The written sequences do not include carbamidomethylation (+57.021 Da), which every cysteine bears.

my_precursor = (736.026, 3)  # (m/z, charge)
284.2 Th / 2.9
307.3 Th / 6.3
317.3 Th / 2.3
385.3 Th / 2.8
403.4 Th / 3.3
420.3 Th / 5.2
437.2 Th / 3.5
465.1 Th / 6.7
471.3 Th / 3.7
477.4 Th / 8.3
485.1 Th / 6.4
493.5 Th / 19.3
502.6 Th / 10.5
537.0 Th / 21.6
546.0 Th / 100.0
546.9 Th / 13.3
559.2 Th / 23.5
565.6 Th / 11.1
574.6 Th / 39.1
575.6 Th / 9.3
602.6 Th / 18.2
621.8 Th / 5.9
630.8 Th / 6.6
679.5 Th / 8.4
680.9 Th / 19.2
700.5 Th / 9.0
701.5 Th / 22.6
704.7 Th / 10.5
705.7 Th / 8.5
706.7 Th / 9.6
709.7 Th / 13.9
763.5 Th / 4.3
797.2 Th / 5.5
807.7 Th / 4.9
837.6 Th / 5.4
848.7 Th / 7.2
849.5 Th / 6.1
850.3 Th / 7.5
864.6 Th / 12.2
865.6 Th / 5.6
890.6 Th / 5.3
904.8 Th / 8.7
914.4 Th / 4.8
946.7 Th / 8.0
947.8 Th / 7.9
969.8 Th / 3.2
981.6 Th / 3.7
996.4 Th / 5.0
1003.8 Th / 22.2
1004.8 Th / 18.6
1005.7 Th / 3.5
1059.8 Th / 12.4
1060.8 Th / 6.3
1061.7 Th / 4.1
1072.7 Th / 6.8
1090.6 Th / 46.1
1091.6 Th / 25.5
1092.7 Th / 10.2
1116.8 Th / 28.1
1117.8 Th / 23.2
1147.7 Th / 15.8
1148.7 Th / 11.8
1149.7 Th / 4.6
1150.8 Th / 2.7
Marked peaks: nothing assigned
Rank 1: no reliable match

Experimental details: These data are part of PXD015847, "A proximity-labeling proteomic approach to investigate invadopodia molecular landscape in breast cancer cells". organism=Homo sapiens. Recorded for this sample: strain: MDA-MB-231; material: cells; extract: avidin pulldown of biotinylated proteins. Cleavage enzyme: trypsin. The spectra were recorded on LTQ Orbitrap Velos. The fragment scans are low resolution (about ±0.5 m/z).